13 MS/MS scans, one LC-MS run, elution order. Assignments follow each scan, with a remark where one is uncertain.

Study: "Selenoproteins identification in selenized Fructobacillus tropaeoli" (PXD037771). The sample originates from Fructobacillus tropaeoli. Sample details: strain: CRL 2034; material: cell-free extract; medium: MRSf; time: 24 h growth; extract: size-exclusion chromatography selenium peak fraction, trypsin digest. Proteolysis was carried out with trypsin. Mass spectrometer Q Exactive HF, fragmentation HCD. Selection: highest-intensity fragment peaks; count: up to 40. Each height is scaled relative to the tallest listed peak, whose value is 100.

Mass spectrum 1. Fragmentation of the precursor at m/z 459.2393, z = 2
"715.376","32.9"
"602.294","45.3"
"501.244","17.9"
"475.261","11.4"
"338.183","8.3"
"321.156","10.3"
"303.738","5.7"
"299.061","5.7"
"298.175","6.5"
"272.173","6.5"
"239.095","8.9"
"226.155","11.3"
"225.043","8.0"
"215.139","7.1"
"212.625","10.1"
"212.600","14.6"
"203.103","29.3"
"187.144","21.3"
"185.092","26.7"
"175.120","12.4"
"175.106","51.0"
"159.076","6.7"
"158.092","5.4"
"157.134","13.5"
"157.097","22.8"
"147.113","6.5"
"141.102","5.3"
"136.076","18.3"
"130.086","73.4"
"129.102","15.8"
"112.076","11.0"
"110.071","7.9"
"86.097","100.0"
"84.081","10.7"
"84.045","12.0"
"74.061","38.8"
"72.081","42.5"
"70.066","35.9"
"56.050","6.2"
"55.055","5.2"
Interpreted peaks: 175.12: y(1) +R; 338.18: y(2) +Y; 501.24: y(3) +Y; 602.29: y(4) +T; 715.38: y(5) +L; 203.10: b(2) +TT; 158.09: y(1)-NH3; 321.16: y(2)-NH3; 185.09: b(2)-H2O; 298.18: b(3)-H2O; 74.06: a(1); 175.11: a(2); 187.14: int. TL-CO; 215.14: int. TL; 86.10: imm(L/I); 136.08: imm(Y)
Proposed peptide: TTLTYYR
Match confidence: 99%
Explained intensity: 55%

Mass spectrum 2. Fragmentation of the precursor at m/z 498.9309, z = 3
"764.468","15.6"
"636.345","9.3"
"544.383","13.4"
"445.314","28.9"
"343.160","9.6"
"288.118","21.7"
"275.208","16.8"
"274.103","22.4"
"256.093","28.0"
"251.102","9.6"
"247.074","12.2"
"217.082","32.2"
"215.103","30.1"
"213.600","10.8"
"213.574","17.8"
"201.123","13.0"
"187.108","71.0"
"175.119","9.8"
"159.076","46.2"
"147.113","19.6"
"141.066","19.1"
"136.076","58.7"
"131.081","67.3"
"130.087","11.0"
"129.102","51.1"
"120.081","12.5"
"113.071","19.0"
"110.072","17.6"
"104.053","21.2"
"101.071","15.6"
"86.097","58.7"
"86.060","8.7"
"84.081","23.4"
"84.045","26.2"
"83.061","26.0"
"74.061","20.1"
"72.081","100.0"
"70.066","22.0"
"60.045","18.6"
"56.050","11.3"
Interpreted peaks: 147.11: y(1) +K; 74.06: y(1)++; 275.21: y(2) +K; 445.31: y(4) +GL; 544.38: y(5) +V; 764.47: y(7) +GY; 159.08: b(2) +AS; 274.10: b(3) +D; 129.10: y(1)-H2O; 130.09: y(1)-NH3; 141.07: b(2)-H2O; 256.09: b(3)-H2O; 131.08: a(2); 187.11: int. DV-CO; 201.12: int. VT; 215.10: int. DV; 217.08: int. TD; 288.12: int. TDA; 60.05: imm(S); 72.08: imm(V); 84.08: imm(K-NH3); 86.10: imm(L/I); 136.08: imm(Y)
Proposed peptide: ASDVTDAAGYVGLKK
Match confidence: 99%
Explained intensity: 75%
From protein: Glucose-6-phosphate 1-dehydrogenase (zwf, A0ABN9YYD4)

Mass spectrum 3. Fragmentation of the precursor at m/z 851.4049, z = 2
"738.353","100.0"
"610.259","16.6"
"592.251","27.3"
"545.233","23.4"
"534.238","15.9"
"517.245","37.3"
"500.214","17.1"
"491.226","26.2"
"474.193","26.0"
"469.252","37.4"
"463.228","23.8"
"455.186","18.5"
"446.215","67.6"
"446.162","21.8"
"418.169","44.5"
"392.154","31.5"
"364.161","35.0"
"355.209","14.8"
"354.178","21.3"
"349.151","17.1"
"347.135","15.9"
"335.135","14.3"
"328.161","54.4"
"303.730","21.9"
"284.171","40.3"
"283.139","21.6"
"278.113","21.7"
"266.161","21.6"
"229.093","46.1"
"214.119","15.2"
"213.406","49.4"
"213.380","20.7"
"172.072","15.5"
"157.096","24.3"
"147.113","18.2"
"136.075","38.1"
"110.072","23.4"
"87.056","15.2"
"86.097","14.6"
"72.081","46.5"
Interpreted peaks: 147.11: y(1) +K; 284.17: y(2) +H; 355.21: y(3) +A; 469.25: y(4) +N; 738.35: y(7) +PGD; 157.10: b(2) +VG; 214.12: b(3) +G; 328.16: b(4) +N; 491.23: b(5) +Y; 266.16: y(2)-H2O; 474.19: b(5)-NH3; 545.23: b(6)-NH3; 463.23: a(5); 172.07: int. GN; 229.09: int. GGN; 278.11: int. NY; 335.14: int. GNY; 349.15: int. NYA; 392.15: int. GGNY; 455.19: int. PGDNA; 592.25: int. PGDNAH; 72.08: imm(V); 86.10: imm(L/I); 87.06: imm(N); 110.07: imm(H); 136.08: imm(Y)
Proposed peptide: VGGNYAASMLPGDNAHK
Match confidence: 99%
Explained intensity: 65%

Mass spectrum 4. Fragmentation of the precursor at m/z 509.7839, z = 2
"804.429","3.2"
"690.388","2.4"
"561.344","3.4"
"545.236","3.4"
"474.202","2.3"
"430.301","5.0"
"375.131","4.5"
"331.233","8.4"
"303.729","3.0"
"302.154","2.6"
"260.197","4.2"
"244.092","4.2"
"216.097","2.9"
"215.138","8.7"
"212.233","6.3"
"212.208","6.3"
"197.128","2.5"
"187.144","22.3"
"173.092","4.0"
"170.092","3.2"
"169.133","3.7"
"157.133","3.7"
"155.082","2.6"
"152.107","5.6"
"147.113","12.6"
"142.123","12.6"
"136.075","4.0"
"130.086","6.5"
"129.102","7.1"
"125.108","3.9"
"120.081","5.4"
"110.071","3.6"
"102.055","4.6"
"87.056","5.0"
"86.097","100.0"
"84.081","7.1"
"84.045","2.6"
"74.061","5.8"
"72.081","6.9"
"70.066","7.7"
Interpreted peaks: 147.11: y(1) +K; 260.20: y(2) +I; 331.23: y(3) +A; 430.30: y(4) +V; 561.34: y(5) +M; 690.39: y(6) +E; 804.43: y(7) +N; 215.14: b(2) +LT; 129.10: y(1)-H2O; 130.09: y(1)-NH3; 197.13: b(2)-H2O; 187.14: a(2); 216.10: int. TN; 244.09: int. NE; 302.15: int. MVA; 375.13: int. NEM; 474.20: int. NEMV; 72.08: imm(V); 74.06: imm(T); 84.05: imm(E-H2O); 84.08: imm(K-NH3); 86.10: imm(L/I); 87.06: imm(N); 102.06: imm(E)
Proposed peptide: LTNEMVAIK
Match confidence: 99%
Explained intensity: 75%
From protein: GTPase HflX (hflX, A0A3F3H2F8)

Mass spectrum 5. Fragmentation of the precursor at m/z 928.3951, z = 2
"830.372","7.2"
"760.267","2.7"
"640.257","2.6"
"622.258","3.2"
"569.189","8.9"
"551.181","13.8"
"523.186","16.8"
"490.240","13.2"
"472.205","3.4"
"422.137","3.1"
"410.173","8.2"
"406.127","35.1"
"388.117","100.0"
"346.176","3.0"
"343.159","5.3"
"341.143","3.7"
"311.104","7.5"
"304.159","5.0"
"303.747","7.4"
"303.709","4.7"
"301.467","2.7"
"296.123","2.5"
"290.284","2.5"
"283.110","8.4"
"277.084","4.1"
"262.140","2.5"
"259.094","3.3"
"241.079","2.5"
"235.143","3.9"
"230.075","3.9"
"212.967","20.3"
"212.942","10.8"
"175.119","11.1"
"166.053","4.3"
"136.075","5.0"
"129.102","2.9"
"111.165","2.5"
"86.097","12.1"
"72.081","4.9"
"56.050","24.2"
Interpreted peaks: 175.12: y(1) +R; 304.16: y(2) +E; 490.24: y(3) +W; 830.37: y(7); 259.09: b(2) +EE; 406.13: b(3) +M[+15.9949]; 569.19: b(4) +Y; 241.08: b(2)-H2O; 388.12: b(3)-H2O; 551.18: b(4)-H2O; 277.08: int. EM[+15.9949]; 283.11: int. M[+15.9949]Y-CO; 311.10: int. M[+15.9949]Y; 341.14: int. PGAD; 410.17: int. M[+15.9949]YV; 72.08: imm(V); 136.08: imm(Y)
Proposed peptide: EEM[+15.9949]YVGTEAPGADWER
Match confidence: 90%
Explained intensity: 62%
From protein: Valine--tRNA ligase (valS, A0A3F3GZL7)

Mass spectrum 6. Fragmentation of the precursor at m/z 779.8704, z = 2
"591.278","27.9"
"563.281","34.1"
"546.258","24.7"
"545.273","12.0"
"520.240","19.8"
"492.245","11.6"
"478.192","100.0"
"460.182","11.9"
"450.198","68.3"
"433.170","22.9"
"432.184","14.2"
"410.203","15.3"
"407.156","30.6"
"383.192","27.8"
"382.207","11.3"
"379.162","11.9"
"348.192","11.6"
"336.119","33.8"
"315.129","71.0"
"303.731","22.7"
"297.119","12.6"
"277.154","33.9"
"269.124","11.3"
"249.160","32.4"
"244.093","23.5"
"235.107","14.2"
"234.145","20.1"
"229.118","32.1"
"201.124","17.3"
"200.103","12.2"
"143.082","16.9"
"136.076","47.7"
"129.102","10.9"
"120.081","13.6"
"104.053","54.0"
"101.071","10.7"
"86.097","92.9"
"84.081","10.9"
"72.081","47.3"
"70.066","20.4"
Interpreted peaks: 234.15: y(2) +SK; 229.12: b(2) +LD; 129.10: y(1)-H2O; 591.28: y(11)-H2O++; 201.12: a(2); 72.08: imm(V); 84.08: imm(K-NH3); 86.10: imm(L/I); 104.05: imm(M); 136.08: imm(Y)
Proposed peptide: LDMSEYSDLTAVSK
Match confidence: 60%

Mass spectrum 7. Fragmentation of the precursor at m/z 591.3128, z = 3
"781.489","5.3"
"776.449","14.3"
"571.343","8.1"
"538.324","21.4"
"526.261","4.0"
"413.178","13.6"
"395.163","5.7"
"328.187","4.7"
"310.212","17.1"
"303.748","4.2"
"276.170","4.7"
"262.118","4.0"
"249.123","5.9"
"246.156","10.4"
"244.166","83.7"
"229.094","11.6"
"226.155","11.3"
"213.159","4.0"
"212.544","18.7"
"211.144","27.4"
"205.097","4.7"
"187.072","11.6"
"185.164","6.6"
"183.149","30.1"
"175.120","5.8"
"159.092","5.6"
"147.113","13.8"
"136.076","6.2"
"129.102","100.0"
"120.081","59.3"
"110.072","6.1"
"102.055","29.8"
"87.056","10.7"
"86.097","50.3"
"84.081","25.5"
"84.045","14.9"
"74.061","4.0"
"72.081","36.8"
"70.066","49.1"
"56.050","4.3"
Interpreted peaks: 147.11: y(1) +K; 74.06: y(1)++; 244.17: y(2) +P; 571.34: y(5) +VID; 781.49: y(7) +PI; 229.09: b(2) +NN; 129.10: y(1)-H2O; 226.16: y(2)-H2O; 413.18: b(4)-H2O; 526.26: b(5)-H2O; 87.06: a(1); 183.15: int. PI-CO; 185.16: int. IV-CO; 187.07: int. GE; 205.10: int. FG; 211.14: int. PI; 213.16: int. IV; 262.12: int. NF; 310.21: int. PIV; 328.19: int. VID; 538.32: int. PIVID; 70.07: imm(P); 72.08: imm(V); 84.05: imm(E-H2O); 84.08: imm(K-NH3); 86.10: imm(L/I); 102.06: imm(E); 120.08: imm(F)
Proposed peptide: NNTTINFGEPIVIDPK
Match confidence: 90%
Explained intensity: 88%

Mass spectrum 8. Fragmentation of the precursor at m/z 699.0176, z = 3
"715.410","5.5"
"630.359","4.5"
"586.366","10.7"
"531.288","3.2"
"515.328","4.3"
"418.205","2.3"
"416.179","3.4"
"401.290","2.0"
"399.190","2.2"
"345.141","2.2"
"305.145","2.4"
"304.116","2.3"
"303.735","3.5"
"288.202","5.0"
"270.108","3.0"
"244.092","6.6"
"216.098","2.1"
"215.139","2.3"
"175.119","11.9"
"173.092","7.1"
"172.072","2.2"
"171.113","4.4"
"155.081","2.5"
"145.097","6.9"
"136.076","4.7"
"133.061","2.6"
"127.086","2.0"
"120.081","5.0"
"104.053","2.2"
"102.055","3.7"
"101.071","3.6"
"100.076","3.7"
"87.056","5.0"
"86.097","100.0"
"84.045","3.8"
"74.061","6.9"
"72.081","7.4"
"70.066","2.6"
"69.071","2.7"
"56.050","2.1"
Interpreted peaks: 175.12: y(1) +R; 288.20: y(2) +L; 401.29: y(3) +L; 515.33: y(4) +N; 586.37: y(5) +A; 715.41: y(6) +E; 173.09: b(2) +AT; 416.18: b(4) +DQ; 155.08: b(2)-H2O; 270.11: b(3)-H2O; 145.10: a(2); 171.11: int. LG; 172.07: int. GN; 215.14: int. TI; 216.10: int. NT; 244.09: int. DQ; 304.12: int. SDT; 345.14: int. TDQ; 74.06: imm(T); 84.05: imm(E-H2O); 86.10: imm(L/I); 87.06: imm(N); 101.07: imm(Q); 102.06: imm(E); 136.08: imm(Y)
Proposed peptide: ATDQYSDTILGNTEANLLR
Match confidence: 90%
Explained intensity: 81%

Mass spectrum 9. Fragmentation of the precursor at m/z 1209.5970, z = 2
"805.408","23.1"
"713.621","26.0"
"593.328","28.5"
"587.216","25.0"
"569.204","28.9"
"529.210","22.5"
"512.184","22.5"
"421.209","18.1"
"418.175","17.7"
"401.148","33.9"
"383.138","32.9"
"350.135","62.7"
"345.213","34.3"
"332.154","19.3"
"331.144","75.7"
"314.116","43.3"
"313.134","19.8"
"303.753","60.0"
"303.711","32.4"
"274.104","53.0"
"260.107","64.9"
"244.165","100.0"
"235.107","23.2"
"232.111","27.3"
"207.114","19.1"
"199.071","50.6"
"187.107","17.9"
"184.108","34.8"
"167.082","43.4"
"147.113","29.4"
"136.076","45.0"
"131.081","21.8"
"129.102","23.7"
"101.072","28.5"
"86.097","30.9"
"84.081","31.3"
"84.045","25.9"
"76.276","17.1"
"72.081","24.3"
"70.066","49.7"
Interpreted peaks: 147.11: y(1) +K; 244.17: y(2) +P; 345.21: y(3) +T; 593.33: y(5) +FT; 805.41: y(7) +PD; 418.18: b(4); 129.10: y(1)-H2O; 401.15: b(4)-NH3; 529.21: b(5)-H2O; 587.22: b(6)-NH3; 101.07: a(1); 70.07: imm(P); 72.08: imm(V); 84.05: imm(E-H2O); 84.08: imm(K-NH3); 86.10: imm(L/I)
Proposed peptide: QM[+15.9949]AAEGIDVINLGVGEPDFTTPK
Match confidence: 90%
Explained intensity: 38%
From protein: Aminotransferase (R53137_KAKDMLNK_00159, A0ABN9YLL5)

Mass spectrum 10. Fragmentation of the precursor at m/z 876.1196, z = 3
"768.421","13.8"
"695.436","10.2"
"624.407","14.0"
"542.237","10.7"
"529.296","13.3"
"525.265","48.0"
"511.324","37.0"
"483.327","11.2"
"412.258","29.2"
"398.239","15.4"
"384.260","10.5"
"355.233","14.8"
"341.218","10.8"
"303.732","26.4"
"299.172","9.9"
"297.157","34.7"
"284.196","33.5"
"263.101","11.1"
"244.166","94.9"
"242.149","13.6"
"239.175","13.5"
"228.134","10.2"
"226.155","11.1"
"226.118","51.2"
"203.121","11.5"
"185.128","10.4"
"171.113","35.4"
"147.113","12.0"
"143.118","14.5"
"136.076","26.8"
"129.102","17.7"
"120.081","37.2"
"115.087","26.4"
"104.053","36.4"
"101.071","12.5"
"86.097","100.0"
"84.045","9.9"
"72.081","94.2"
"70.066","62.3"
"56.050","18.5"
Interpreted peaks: 147.11: y(1) +K; 244.17: y(2) +P; 529.30: y(5) +GLD; 768.42: y(8) +PAA; 171.11: b(2) +VA; 284.20: b(3) +L; 355.23: b(4) +A; 412.26: b(5) +G; 511.32: b(6) +V; 624.41: b(7) +L; 129.10: y(1)-H2O; 226.16: y(2)-H2O; 143.12: a(2); 384.26: a(5); 483.33: a(6); 185.13: int. AL; 226.12: int. PQ; 228.13: int. AGV; 242.15: int. LAG; 263.10: int. FD; 297.16: int. PQA; 341.22: int. LAGV; 525.27: int. PAAGLD; 70.07: imm(P); 72.08: imm(V); 84.05: imm(E-H2O); 86.10: imm(L/I); 101.07: imm(Q); 104.05: imm(M); 120.08: imm(F)
Proposed peptide: VALAGVLAMDPQAMVFDEPAAGLDPK
Match confidence: 90%
Explained intensity: 84%
From protein: Energy-coupling factor transporter ATP-binding protein EcfA2 (FTRO_0050520, A0A3F3HFF8)

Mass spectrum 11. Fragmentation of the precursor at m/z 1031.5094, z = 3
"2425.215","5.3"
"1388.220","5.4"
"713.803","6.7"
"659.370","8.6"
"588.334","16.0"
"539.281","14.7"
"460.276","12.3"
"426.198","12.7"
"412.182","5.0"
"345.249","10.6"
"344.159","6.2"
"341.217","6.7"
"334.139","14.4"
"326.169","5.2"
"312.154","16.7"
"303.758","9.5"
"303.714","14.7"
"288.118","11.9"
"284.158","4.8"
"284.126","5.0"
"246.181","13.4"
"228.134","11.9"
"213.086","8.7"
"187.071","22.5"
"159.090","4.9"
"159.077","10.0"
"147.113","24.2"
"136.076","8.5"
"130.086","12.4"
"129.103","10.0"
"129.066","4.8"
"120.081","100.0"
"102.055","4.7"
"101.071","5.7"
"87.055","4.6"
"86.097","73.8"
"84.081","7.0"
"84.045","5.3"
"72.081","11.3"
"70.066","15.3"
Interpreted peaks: 147.11: y(1) +K; 246.18: y(2) +V; 345.25: y(3) +V; 460.28: y(4) +D; 588.33: y(6) +GA; 659.37: y(7) +A; 187.07: b(2) +DA; 334.14: b(3) +F; 129.10: y(1)-H2O; 130.09: y(1)-NH3; 159.08: a(2); 101.07: int. AG-CO; 129.07: int. AG; 213.09: int. PD; 228.13: int. NI; 288.12: int. TEG; 312.15: int. PDV; 341.22: int. NII; 426.20: int. PDVN; 539.28: int. PDVNI; 70.07: imm(P); 72.08: imm(V); 84.05: imm(E-H2O); 84.08: imm(K-NH3); 86.10: imm(L/I); 87.06: imm(N); 102.06: imm(E); 120.08: imm(F); 136.08: imm(Y)
Proposed peptide: DAFPDVNIIAGNIATEGAASDLYDAGADVVK
Match confidence: 90%
Explained intensity: 87%

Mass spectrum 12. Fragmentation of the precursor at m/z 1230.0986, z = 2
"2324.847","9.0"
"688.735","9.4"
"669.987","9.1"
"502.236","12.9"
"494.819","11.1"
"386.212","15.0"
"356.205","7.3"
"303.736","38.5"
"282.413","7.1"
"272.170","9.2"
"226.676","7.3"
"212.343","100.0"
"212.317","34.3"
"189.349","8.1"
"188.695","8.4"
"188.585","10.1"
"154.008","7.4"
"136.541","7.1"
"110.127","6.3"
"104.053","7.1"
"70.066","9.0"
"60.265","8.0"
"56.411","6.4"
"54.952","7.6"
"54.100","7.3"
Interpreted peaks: 272.17: y(2) +PR; 386.21: y(3) +N; 502.24: b(5); 70.07: imm(P); 104.05: imm(M)
Proposed peptide: GLMAEVYENFTDVSAIYAVNPR
Match confidence: 60%

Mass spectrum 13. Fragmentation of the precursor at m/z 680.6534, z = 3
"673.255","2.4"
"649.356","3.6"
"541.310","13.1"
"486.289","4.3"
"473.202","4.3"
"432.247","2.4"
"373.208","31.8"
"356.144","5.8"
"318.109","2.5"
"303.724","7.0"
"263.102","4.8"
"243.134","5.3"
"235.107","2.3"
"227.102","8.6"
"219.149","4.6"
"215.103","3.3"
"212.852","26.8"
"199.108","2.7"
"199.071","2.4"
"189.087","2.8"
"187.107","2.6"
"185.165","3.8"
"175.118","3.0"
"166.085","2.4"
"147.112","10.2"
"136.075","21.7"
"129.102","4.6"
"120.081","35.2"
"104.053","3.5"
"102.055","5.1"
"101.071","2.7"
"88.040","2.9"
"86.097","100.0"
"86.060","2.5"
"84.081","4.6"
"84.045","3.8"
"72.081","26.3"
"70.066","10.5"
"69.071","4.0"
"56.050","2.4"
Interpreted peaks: 147.11: y(1) +K; 373.21: y(3) +PE; 187.11: y(3)++; 486.29: y(4) +L; 649.36: y(5) +Y; 129.10: y(1)-H2O; 199.07: b(2)-H2O; 102.06: a(1); 189.09: a(2); 199.11: int. PE-CO; 227.10: int. PE; 235.11: int. DF-CO; 243.13: int. IE; 263.10: int. DF; 318.11: int. MAD; 356.14: int. PEE; 70.07: imm(P); 84.05: imm(E-H2O); 84.08: imm(K-NH3); 86.10: imm(L/I); 88.04: imm(D); 104.05: imm(M); 120.08: imm(F); 136.08: imm(Y)
Proposed peptide: ESPEEMADFLIEYLPEK
Match confidence: 90%
Explained intensity: 72%
From protein: AcrR family (R53137_KAKDMLNK_00790, A0ABM9MUA9)